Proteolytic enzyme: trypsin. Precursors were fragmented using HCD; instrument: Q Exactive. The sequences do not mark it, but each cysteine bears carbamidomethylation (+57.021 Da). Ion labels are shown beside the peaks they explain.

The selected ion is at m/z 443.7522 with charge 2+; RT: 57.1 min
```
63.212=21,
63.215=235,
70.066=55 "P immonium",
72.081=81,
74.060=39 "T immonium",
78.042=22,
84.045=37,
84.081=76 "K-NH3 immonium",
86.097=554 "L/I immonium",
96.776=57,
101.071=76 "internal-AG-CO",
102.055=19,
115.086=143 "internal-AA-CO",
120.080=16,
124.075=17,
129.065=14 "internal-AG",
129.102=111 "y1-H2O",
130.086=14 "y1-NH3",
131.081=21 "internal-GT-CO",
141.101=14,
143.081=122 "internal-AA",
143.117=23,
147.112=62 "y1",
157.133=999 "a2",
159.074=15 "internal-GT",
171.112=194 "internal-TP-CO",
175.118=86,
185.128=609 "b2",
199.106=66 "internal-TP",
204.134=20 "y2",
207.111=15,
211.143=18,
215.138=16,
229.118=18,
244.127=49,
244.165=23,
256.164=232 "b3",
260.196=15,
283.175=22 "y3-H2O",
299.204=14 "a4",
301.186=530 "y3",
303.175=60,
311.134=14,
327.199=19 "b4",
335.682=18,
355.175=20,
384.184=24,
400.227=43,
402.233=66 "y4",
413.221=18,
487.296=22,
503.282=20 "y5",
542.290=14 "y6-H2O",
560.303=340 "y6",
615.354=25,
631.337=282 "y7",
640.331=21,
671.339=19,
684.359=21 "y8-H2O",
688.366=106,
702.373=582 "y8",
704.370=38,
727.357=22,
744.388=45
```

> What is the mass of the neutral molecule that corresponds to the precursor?
M = (m/z − 1.00728) × 2 = 885.490 Da.

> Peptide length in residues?
It contains 10 residues.

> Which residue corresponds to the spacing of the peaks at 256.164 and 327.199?
The residue matching the gap of 71.035 is alanine (A), residue mass 71.037.

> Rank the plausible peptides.
#1 ALAAGTTPGK - 0.99

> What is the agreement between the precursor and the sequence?
Theoretical m/z = 443.7533, thus error = -2.4 ppm.

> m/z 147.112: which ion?
Ion: y1. m/z: 147.112. Corresponds to the last residue (K), charge 1+.

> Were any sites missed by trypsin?
No, none.

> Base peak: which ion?
The peak at m/z 157.133 comes from a2, that is, the first 2 residues (AL), charge 1+, minus CO.